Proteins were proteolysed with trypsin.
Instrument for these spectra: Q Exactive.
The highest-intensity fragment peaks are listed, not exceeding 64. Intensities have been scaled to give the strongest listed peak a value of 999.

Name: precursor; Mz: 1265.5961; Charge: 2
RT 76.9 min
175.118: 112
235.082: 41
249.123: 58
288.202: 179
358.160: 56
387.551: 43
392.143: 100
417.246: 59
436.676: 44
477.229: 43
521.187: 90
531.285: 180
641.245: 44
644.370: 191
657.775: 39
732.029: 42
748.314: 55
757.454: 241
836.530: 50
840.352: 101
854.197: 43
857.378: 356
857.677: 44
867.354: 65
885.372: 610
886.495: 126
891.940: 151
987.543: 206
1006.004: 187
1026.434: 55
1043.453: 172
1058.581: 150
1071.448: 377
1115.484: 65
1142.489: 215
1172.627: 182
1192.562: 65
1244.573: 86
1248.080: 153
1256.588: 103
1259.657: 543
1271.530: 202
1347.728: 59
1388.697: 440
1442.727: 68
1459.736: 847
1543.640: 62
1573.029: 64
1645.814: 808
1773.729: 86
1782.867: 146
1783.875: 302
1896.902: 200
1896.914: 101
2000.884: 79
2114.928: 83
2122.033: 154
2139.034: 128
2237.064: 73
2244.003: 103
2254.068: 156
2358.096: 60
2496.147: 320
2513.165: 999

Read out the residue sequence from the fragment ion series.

The precursor ion (m/z 1265.5961, charge 2+) has a neutral mass of 2529.178 Da.

y series, read from the C-terminus, beginning at water plus a proton (19.018):
y1 175.118: +156.100 = R
y2 288.202: +113.084 = L/I
y3 417.246: +129.044 = E
y4 531.285: +114.039 = N
y5 644.370: +113.085 = L/I
y6 757.454: +113.084 = L/I
y7 886.495: +129.041 = E
y8 987.543: +101.048 = T
y9 1058.581: +71.038 = A
y10 1172.627: +114.046 = N
y11 1259.657: +87.030 = S
y12 1388.697: +129.040 = E
y13 1459.736: +71.039 = A
y14 1645.814: +186.078 = W
y15 1782.867: +137.053 = H
y16 1896.914: +114.047 = N
y18 2139.034: +242.120 = a gap (could be E + L/I, or K + N, or N + Q, in either order)
y19 2254.068: +115.034 = D
From the last y ion to the whole peptide (MH+): 276.12 = a gap (could be E + F, in either order)

The b series goes from the N-terminus, and its starting value is a proton (1.007):
b? 392.143: +391.136 = a gap, left open
b? 521.187: +129.044 = E
b? 748.314: +227.127 = a gap (could be A + R, or L/I + N, or Q + V, in either order)
b? 885.372: +137.058 = H
b? 1071.448: +186.076 = W
b? 1142.489: +71.041 = A
b? 1271.530: +129.041 = E
b? 1543.640: +272.110 = a gap, left open
b? 1773.729: +230.089 = a gap (could be E + T, or M + V, in either order)

b 521.187 plus y 1896.914 differs from the neutral mass plus two protons by 113.09 = L/I

So far the sequence reads (276.12 Da)DELNHWAESNATELLNELR, with masses in place of the unread parts. Each L may be isoleucine.

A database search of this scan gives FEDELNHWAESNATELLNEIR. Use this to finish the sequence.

The gap of 276.12 is FE, calculated 276.111.
The peptide's calculated mass is 2529.177 Da.

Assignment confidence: 99%
What each peak is: 175.12 y1, 288.20 y2, 417.25 y3, 531.29 y4, 644.37 y5, 757.45 y6, 886.50 y7, 987.54 y8, 1058.58 y9, 1172.63 y10, 1259.66 y11, 1388.70 y12, 1459.74 y13, 1645.81 y14, 1782.87 y15, 891.94 y15(2+), 1896.91 y16, 2139.03 y18, 2254.07 y19, 392.14 b3, 521.19 b4, 748.31 b6, 885.37 b7, 1071.45 b8, 1142.49 b9, 1271.53 b10, 1543.64 b13, 1773.73 b15, 867.35 b7-H2O, 249.12 a2, 857.38 a7, 1043.45 a8, 1256.59 p-H2O(2+), 358.16 internal DEL, 1783.88 y15+i